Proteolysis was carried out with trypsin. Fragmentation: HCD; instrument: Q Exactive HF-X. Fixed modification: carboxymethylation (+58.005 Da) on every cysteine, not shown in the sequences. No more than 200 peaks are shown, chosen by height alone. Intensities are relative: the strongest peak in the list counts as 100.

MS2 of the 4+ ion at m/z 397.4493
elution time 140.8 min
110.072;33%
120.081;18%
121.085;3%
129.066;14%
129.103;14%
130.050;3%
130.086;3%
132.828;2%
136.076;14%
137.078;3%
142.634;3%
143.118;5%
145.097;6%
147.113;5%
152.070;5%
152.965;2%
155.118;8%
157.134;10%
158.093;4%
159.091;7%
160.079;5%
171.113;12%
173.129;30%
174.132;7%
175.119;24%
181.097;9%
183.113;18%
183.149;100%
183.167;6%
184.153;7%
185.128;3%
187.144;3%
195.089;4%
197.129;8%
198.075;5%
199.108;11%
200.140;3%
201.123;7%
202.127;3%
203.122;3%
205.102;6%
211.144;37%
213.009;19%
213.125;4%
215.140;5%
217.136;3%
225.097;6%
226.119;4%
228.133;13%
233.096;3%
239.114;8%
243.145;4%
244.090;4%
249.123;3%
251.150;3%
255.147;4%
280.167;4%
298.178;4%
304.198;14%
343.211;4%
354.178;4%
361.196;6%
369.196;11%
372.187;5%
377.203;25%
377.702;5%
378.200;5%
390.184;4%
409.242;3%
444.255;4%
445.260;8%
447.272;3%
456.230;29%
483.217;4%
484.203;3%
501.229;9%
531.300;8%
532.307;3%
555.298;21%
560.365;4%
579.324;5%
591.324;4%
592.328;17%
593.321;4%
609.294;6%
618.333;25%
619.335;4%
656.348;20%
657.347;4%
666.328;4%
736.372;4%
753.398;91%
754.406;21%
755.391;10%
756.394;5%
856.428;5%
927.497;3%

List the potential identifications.
KNEEVMTHSGLWR
Chance of being right: 99%
Close rivals: none found

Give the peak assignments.
110.072 -> imm. H, 158.093 -> y1-NH3, 159.091 -> imm. W, 175.119 -> y1, 226.119 -> b2-NH3, 243.145 -> b2, 354.178 -> b3-H2O, 361.196 -> y2, 369.196 -> y6-H2O 2+, 372.187 -> b3, 378.200 -> y6 2+, 483.217 -> b4-H2O, 484.203 -> b4-NH3, 501.229 -> b4, 531.300 -> y4, 532.307 -> y4 isotope, 618.333 -> y5, 619.335 -> y5 isotope, 755.391 -> y6, 756.394 -> y6 isotope, 856.428 -> y7
Apparently also in the isolation window: GAVPLPTVSGHR [z=3] - 129.066 -> b2, 228.133 -> b3, 456.230 -> y4, 555.298 -> y5, 656.348 -> y6, 753.398 -> y7